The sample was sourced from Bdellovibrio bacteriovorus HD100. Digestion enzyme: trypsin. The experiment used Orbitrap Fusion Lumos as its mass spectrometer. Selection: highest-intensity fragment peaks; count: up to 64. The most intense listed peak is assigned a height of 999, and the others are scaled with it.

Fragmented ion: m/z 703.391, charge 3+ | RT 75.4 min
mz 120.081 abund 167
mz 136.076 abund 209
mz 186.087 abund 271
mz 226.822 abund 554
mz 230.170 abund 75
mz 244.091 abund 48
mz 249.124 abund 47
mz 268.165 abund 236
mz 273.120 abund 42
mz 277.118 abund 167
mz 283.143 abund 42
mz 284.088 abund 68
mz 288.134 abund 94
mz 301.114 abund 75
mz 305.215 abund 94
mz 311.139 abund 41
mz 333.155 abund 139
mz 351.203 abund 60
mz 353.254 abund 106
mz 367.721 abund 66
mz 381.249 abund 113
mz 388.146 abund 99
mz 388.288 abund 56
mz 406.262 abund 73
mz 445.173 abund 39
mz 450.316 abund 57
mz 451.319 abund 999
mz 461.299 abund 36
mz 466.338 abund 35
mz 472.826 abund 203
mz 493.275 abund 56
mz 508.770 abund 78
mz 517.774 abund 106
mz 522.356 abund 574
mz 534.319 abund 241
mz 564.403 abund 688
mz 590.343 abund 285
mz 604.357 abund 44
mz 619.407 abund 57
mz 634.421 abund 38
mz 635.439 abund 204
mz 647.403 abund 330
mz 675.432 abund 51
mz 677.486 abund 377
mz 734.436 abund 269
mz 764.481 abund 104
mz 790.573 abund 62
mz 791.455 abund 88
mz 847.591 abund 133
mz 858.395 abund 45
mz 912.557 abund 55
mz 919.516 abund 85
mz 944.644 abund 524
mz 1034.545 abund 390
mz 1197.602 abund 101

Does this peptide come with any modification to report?
Yes; a TMTpro tag on the N-terminus and a TMTpro tag on K13.

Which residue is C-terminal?
Lysine [K].

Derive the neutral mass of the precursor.
With 1.00728 as the proton mass, (m/z − 1.00728) × 3 = 2107.151 Da.

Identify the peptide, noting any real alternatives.
[TMTpro]-TQLSGQDYFELAK[TMTpro]
Assignment confidence: 99%
Next best: none in contention

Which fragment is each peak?
120.081 = immonium F | 136.076 = immonium Y | 186.087 = internal GQ | 244.091 = internal QD | 249.124 = internal FE-CO | 273.120 = internal SGQ | 277.118 = internal FE | 283.143 = internal YF-CO | 301.114 = internal GQD | 305.215 = tag ion | 311.139 = internal YF | 388.146 = internal SGQD | 406.262 = b1 | 451.319 = y1 | 522.356 = y2 | 534.319 = b2 | 619.407 = a3 | 635.439 = y3 | 647.403 = b3 | 734.436 = b4 | 764.481 = y4 | 791.455 = b5 | 919.516 = b6 | 1034.545 = b7 | 1197.602 = b8

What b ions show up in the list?
b1, b2, b3, b4, b5, b6, b7 and b8.

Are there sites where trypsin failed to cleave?
No missed cleavages.

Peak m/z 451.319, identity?
The annotation at m/z 451.319 is y1, which stands for the last residue (K), charge 1+.